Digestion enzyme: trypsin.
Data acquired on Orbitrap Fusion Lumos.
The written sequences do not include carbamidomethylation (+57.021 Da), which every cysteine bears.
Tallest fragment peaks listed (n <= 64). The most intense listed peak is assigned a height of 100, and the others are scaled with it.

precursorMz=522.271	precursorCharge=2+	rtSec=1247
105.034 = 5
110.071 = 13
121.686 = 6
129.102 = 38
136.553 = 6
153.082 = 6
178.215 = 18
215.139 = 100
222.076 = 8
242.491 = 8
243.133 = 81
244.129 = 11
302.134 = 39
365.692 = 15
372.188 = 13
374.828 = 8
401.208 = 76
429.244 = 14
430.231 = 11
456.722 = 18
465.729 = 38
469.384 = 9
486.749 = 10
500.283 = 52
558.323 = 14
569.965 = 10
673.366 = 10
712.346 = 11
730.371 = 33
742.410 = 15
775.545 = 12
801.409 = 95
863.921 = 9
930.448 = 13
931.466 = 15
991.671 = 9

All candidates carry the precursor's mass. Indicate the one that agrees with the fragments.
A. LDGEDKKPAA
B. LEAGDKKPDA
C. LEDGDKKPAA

B.

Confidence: 99%
What each peak is:
215.139 → a2
801.409 → y8
243.133 → b2
401.208 → y8++
302.134 → y3
465.729 → y9++
730.371 → y7
456.722 → y9-H2O++
742.410 → b7
365.692 → y7++
558.323 → y5
429.244 → internal-GDKK
372.188 → internal-AGDK
930.448 → y9
244.129 → internal-DK
430.231 → y4